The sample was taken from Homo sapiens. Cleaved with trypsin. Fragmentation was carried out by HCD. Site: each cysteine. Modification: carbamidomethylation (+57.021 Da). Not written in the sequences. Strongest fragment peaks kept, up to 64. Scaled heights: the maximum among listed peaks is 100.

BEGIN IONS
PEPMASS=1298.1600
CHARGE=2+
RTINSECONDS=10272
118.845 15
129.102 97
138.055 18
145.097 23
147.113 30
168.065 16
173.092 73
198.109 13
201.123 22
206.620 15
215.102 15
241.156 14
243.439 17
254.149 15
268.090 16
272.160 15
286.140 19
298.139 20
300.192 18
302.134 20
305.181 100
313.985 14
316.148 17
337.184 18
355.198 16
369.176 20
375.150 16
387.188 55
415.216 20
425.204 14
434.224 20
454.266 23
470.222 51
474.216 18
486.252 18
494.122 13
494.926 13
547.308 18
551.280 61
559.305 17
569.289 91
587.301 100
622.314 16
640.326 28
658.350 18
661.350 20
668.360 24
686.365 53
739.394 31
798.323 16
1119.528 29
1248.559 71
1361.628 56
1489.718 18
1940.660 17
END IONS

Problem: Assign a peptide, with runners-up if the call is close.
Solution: TAVDSLVAYSVKIETNENNLESAK
How sure: confident
Could also be: -

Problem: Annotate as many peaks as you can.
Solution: y1 +K at 147.113; y3 +SA at 305.181; y4 +E at 434.224; y5 +L at 547.308; y6 +N at 661.350; y10 at 1119.528; y11 +E at 1248.559; b2 +TA at 173.092; b3 +V at 272.160; b4 +D at 387.188; b5 +S at 474.216; b6 +L at 587.301; b7 +V at 686.365; y1-H2O at 129.102; y2-NH3 at 201.123; b3-H2O at 254.149; b4-H2O at 369.176; b6-H2O at 569.289; b7-H2O at 668.360; b8-H2O at 739.394; a2 at 145.097; a6 at 559.305; internal-VD at 215.102; internal-AVD at 286.140; internal-DSL-H2O at 298.139; internal-SLV at 300.192; internal-VDS at 302.134; internal-DSL at 316.148; internal-VDSL at 415.216

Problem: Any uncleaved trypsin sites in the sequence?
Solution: The number of missed sites is 1: after K12.